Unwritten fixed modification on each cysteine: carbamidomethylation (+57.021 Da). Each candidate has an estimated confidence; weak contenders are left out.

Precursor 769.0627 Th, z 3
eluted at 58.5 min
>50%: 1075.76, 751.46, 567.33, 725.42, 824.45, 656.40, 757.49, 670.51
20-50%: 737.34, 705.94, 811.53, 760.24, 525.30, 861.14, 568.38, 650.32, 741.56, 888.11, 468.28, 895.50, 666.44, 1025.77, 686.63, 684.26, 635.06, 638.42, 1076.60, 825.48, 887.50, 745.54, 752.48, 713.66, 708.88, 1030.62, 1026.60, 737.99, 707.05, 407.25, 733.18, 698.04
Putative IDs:
- APSYIHEVQENAAAGTVVGRVH (0.90)
Modified residues: none
Formula: C100H157N31O32
Calculated mass: 2304.1611 Da
Precursor mass error: +2.2 ppm
Intensity explained: 41%
Backbone bonds with an ion: 10 of 21
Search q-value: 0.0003
Protein match: Cadherin-11 (CDH11, P55287)
Position in protein: 385-406
Cleavage: one end was not made by the enzyme
Fragment annotation:
- 468.28: y4
- 567.33: y5
- 666.44: y6
- 824.45: y8
- 895.50: y9
- 887.50: y17 2+
- 1025.77: y19 2+
- 635.06: b11 2+
- 670.51: b12 2+
- 705.94: b13 2+
- 741.56: b14 2+
- 1075.76: b21 2+
- 684.26: y19 3+ or b20 3+
- 745.54: y15-H2O 2+ or y21 3+
- 825.48: y8 isotope

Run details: The origin of the sample is Homo sapiens. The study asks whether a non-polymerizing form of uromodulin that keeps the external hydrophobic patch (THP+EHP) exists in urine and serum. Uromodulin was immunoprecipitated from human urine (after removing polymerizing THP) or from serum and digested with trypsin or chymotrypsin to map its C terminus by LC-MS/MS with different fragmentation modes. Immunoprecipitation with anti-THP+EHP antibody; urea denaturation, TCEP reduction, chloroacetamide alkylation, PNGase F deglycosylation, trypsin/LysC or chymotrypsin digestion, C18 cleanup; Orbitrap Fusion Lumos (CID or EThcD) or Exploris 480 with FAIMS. Sample details: method: Orbitrap Fusion Lumos, chymotrypsin digest, CID. The sample was digested using chymotrypsin. Precursor fragmentation: CID. Fragment masses are of low resolution, good to about 0.5 m/z.